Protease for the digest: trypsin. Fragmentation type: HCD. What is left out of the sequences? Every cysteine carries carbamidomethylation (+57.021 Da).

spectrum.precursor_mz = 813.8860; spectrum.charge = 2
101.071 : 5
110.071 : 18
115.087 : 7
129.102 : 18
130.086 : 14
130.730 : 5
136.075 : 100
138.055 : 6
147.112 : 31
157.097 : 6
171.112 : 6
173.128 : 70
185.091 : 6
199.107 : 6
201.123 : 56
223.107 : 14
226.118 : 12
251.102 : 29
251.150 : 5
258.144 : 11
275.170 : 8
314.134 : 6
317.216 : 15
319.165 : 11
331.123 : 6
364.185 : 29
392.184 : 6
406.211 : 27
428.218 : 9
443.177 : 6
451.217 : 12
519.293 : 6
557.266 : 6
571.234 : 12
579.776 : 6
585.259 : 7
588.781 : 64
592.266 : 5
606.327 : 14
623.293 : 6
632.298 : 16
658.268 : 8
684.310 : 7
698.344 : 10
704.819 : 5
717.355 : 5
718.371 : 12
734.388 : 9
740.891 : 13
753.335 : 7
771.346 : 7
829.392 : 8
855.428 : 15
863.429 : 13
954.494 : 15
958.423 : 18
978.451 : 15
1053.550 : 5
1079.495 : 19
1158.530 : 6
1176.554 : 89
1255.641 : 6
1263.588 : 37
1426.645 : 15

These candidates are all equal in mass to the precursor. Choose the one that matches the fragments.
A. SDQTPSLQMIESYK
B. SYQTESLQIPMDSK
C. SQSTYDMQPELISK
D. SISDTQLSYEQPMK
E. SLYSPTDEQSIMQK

SLYSPTDEQSIMQK, labeled E.

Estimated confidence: near certain, 99%
Peak assignments:
101.071	immonium Q
129.102	y1-H2O
130.086	y1-NH3
136.075	immonium Y
147.112	y1
157.097	internal SP-CO
171.112	internal PT-CO
173.128	a2
185.091	internal SP
199.107	internal PT
201.123	b2
223.107	internal YS-CO
251.102	internal YS
258.144	y2-NH3
275.170	y2
314.134	internal PTD
364.185	b3
406.211	y3
443.177	internal PTDE
451.217	b4
519.293	y4
571.234	internal PTDEQ
579.776	y10-H2O++
588.781	y10++
606.327	y5
623.293	y11-H2O++
632.298	y11++
658.268	internal PTDEQS
704.819	y12-H2O++
717.355	y6-NH3
734.388	y6
863.429	y7
978.451	y8
1079.495	y9
1158.530	y10-H2O
1176.554	y10
1263.588	y11
1426.645	y12